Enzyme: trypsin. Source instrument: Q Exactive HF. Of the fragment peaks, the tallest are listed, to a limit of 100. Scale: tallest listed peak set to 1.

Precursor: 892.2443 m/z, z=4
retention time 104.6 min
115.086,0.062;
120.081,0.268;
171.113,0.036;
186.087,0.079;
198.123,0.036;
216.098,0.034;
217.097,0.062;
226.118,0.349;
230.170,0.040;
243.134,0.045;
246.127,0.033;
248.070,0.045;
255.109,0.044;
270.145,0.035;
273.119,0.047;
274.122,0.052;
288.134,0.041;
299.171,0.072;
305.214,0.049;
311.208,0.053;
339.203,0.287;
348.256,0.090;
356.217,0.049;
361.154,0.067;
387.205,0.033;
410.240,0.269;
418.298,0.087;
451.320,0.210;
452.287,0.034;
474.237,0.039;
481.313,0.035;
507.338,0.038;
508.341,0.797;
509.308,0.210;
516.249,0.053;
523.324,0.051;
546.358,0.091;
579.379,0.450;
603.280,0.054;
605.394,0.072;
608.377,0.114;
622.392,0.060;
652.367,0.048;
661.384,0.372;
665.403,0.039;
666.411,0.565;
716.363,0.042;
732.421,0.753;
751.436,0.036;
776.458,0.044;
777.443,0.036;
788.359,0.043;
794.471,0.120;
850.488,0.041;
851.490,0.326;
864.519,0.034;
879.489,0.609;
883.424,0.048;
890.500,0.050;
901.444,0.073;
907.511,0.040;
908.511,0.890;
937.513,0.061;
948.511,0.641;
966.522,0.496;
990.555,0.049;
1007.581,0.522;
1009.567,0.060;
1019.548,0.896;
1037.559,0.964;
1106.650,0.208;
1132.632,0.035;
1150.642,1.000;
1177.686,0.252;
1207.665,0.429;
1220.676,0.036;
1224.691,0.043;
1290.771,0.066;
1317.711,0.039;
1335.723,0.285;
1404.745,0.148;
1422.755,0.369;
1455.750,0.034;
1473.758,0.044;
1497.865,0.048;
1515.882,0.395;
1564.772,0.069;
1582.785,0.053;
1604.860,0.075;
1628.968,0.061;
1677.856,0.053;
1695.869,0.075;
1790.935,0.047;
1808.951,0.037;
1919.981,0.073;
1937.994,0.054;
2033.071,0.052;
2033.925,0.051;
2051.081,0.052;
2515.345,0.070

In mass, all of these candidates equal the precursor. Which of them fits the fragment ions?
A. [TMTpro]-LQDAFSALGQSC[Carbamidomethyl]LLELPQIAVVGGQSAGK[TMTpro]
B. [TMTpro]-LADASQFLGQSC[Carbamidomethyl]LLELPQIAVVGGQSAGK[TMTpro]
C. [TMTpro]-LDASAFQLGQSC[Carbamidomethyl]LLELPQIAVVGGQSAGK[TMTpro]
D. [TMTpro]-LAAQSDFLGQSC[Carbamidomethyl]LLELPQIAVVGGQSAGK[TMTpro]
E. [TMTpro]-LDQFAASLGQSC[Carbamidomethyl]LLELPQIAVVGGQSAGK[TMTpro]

Result: A, [TMTpro]-LQDAFSALGQSC[Carbamidomethyl]LLELPQIAVVGGQSAGK[TMTpro].

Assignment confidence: firm
Peak assignments:
* 451.320 = y1
* 508.341 = y2
* 579.379 = y3
* 666.411 = y4
* 794.471 = y5
* 851.490 = y6
* 908.511 = y7
* 1007.581 = y8
* 1106.650 = y9
* 1177.686 = y10
* 1290.771 = y11
* 1515.882 = y13
* 1628.968 = y14
* 418.298 = b1
* 546.358 = b2
* 661.384 = b3
* 732.421 = b4
* 879.489 = b5
* 966.522 = b6
* 1037.559 = b7
* 1150.642 = b8
* 1207.665 = b9
* 1335.723 = b10
* 1422.755 = b11
* 1582.785 = b12
* 1695.869 = b13
* 1808.951 = b14
* 1937.994 = b15
* 2051.081 = b16
* 776.458 = y5-H2O
* 777.443 = y5-NH3
* 890.500 = y7-H2O
* 990.555 = y8-NH3
* 1497.865 = y13-H2O
* 948.511 = b6-H2O
* 1019.548 = b7-H2O
* 1132.632 = b8-H2O
* 1317.711 = b10-H2O
* 1404.745 = b11-H2O
* 1564.772 = b12-H2O
* 1677.856 = b13-H2O
* 1790.935 = b14-H2O
* 1919.981 = b15-H2O
* 2033.071 = b16-H2O
* 1009.567 = a7
* 171.113 = int(LG)
* 186.087 = int(GQ)
* 198.123 = int(PQ-CO)
* 216.098 = int(QS)
* 226.118 = int(PQ)
* 243.134 = int(LE)
* 246.127 = int(C[Carbamidomethyl]L-CO)
* 248.070 = int(SC[Carbamidomethyl])
* 255.109 = int(GQS-H2O)
* 273.119 = int(GQS)
* 274.122 = int(C[Carbamidomethyl]L)
* 299.171 = int(LGQ)
* 339.203 = int(LPQ)
* 356.217 = int(LLE)
* 361.154 = int(SC[Carbamidomethyl]L)
* 387.205 = int(C[Carbamidomethyl]LL)
* 410.240 = int(PQIA)
* 452.287 = int(LPQI)
* 474.237 = int(SC[Carbamidomethyl]LL)
* 509.308 = int(PQIAV)
* 516.249 = int(C[Carbamidomethyl]LLE)
* 608.377 = int(PQIAVV)
* 120.081 = imm F
* 305.214 = cleaved tag